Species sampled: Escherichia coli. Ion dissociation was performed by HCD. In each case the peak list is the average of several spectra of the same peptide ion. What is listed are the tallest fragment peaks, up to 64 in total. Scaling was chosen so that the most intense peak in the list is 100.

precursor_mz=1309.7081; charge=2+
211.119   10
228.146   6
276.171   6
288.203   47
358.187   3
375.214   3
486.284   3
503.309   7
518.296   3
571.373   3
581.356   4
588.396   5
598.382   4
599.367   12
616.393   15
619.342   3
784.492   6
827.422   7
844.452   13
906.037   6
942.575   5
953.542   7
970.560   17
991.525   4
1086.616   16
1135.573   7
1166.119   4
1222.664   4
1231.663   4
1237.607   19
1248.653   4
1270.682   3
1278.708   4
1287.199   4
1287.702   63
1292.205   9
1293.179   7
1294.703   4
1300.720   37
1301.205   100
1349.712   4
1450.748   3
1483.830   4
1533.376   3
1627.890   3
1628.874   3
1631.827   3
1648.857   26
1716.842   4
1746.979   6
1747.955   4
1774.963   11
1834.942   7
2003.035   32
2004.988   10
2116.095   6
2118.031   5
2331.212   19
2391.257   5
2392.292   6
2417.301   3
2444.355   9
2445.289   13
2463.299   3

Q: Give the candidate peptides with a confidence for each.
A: ARFKLPAWPTTTIGSFPQTTEIR [near certain]

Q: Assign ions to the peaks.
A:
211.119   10 b2-17
228.146   6 b2
276.171   6 internal-FK
288.203   47 y2
358.187   3 b3-17
375.214   3 b3
486.284   3 b4-17
503.309   7 b4
518.296   3 y4
571.373   3 unknown
581.356   4 unknown
588.396   5 a5
598.382   4 b5-18
599.367   12 b5-17
616.393   15 b5
619.342   3 y5
784.492   6 b7
827.422   7 y7-17
844.452   13 y7
906.037   6 unknown
942.575   5 a8
953.542   7 b8-17
970.560   17 b8
991.525   4 y8
1086.616   16 unknown
1135.573   7 y10
1166.119   4 b21^2+
1222.664   4 b22^2+
1231.663   4 unknown
1237.607   19 unknown
1248.653   4 y11
1270.682   3 unknown
1278.708   4 unknown
1287.199   4 unknown
1287.702   63 unknown
1292.205   9 unknown
1293.179   7 unknown
1294.703   4 unknown
1300.720   37 precursor-18^2+
1301.205   100 precursor-17^2+
1349.712   4 y12
1450.748   3 y13
1483.830   4 b13
1533.376   3 unknown
1627.890   3 b15
1628.874   3 b15 isotope
1631.827   3 y15-17
1648.857   26 y15
1716.842   4 unknown
1746.979   6 a16
1747.955   4 a16 isotope
1774.963   11 b16
1834.942   7 y16
2003.035   32 y18
2004.988   10 unknown
2116.095   6 y19
2118.031   5 unknown
2331.212   19 b21
2391.257   5 y21
2392.292   6 y21 isotope
2417.301   3 unknown
2444.355   9 unknown
2445.289   13 unknown
2463.299   3 unknown

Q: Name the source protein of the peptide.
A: 5-methyltetrahydropteroyltriglutamate--homocysteine methyltransferase (metE, P25665), residues 419 to 441.